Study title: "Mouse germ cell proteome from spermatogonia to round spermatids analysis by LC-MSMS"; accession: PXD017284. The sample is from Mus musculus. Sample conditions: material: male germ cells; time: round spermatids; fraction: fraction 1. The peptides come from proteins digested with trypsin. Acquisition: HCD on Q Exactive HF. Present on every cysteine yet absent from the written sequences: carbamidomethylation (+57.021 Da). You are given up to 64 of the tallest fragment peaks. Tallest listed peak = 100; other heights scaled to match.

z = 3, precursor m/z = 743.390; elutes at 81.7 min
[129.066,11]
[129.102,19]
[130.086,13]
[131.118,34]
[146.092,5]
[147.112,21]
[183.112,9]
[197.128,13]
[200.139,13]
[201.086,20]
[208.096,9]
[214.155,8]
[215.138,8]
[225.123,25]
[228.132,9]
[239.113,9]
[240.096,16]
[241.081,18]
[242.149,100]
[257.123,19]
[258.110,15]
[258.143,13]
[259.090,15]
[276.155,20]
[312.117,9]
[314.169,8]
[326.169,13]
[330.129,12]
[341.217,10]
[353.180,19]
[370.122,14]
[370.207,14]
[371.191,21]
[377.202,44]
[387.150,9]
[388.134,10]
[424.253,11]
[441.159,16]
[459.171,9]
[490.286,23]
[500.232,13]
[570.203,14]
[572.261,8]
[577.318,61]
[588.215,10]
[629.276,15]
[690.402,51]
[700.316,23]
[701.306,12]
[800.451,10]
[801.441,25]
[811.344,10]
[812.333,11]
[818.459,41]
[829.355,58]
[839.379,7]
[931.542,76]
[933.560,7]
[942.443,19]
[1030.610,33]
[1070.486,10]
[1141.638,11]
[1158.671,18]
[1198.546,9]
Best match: LQEEEAELQQVLQLSLTEK (99%)
Formula: C96H162N24O36; Monoisotopic mass: 2227.1584 Da; From protein: Ankyrin repeat domain-containing protein 13A (Ankrd13a, Q80UP5); Protein positions: 570-588; Organism: Mus musculus; Observed mass: 2227.148 Da
Fragment annotation:
m/z 242.149: b(2)+
m/z 931.542: y(8)+
m/z 577.318: y(5)+
m/z 829.355: b(7)+
m/z 690.402: y(6)+
m/z 377.202: y(3)+
m/z 818.459: y(7)+
m/z 1030.610: y(9)+
m/z 225.123: b(2)-NH3+
m/z 801.441: y(7)-NH3+
m/z 700.316: b(6)+
m/z 490.286: y(4)+
m/z 371.191: b(3)+
m/z 147.112: y(1)+
m/z 201.086: int EA
m/z 276.155: y(2)+
m/z 129.102: y(1)-H2O+
m/z 942.443: b(8)+
m/z 353.180: b(3)-H2O+
m/z 257.123: int QQ
m/z 1158.671: y(10)+
m/z 241.081: int EE-H2O
m/z 259.090: int EE
m/z 629.276: b(5)+
m/z 370.207: int LQQ
m/z 370.122: int EEE-H2O
m/z 500.232: b(4)+
m/z 200.139: int QV-CO
m/z 130.086: y(1)-NH3+
m/z 197.128: int LT-H2O
m/z 258.143: y(2)-H2O+
m/z 330.129: int EEA
m/z 1141.638: y(10)-NH3+
m/z 812.333: b(7)-NH3+
m/z 388.134: int EEE
m/z 341.217: int QVL
m/z 800.451: y(14)++
m/z 811.344: b(7)-H2O+
m/z 228.132: int QV
m/z 387.150: int QEE
m/z 459.171: int EEEA
m/z 312.117: int EEA-H2O
m/z 1198.546: b(10)+
m/z 215.138: int LT
m/z 214.155: a(2)+
m/z 314.169: int AEL